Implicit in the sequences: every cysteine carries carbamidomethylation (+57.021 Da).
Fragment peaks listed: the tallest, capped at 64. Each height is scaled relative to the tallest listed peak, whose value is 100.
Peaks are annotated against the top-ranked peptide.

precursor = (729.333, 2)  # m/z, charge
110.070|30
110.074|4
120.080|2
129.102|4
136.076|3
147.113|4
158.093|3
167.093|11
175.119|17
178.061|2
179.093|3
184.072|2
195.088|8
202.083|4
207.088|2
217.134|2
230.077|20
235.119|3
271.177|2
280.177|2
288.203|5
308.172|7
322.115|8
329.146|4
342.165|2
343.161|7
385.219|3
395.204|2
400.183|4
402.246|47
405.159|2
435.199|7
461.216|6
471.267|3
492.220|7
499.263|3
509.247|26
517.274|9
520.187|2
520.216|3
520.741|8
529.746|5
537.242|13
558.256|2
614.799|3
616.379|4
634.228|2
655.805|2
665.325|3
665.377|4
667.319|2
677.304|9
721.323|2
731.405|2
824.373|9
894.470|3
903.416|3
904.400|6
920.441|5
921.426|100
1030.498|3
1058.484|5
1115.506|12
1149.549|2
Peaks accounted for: 175.119 [y1+ +R]; 288.203 [y2+ +L]; 402.246 [y3+ +N]; 517.274 [y4+ +N(+0.98)]; 677.304 [y5+ +C]; 824.373 [y6+ +F]; 921.426 [y7+ +P]; 461.216 [y7++]; 1058.484 [y8+ +H]; 529.746 [y8++]; 1115.506 [y9+ +G]; 558.256 [y9++]; 614.799 [y10++ +L]; 230.077 [b2+ +ND]; 343.161 [b3+ +L]; 400.183 [b4+ +G]; 537.242 [b5+ +H]; 158.093 [y1-NH3+]; 271.177 [y2-NH3+]; 385.219 [y3-NH3+]; 499.263 [y4-H2O+]; 904.400 [y7-NH3+]; 520.216 [b5-NH3+]; 202.083 [a2+]; 509.247 [a5+]; 167.093 [internal GH-CO]; 195.088 [internal GH]; 235.119 [internal HP]; 308.172 [internal LGH]; 405.159 [internal PFC]; 520.187 [internal PFCN(+0.98)]; 634.228 [internal PFCN(+0.98)N]; 110.070 [imm. H]; 120.080 [imm. F]
Top candidate: NDLGHPFCN(+0.98)NLR
Certainty: 95%
Modified residues: deamidation on N9 | Molecular formula: C61H92N20O20S | Matched intensity: 78% | Cleavages seen: 10 of 11 | Protein's organism: Homo sapiens | Measured neutral mass: 1456.651 Da

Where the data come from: The sample was obtained from Homo sapiens. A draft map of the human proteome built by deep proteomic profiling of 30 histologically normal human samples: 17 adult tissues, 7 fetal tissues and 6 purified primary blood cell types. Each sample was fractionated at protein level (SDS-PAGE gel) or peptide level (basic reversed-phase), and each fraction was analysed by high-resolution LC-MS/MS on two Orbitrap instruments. Sample details: clinical group: histologically normal; time: adult; material: retina; extract: SDS-PAGE gel protein fractionation; method: gel fractionation, LTQ Orbitrap Elite; fraction: 04. Digestion of the proteins employed trypsin. Fragment ions were generated by HCD.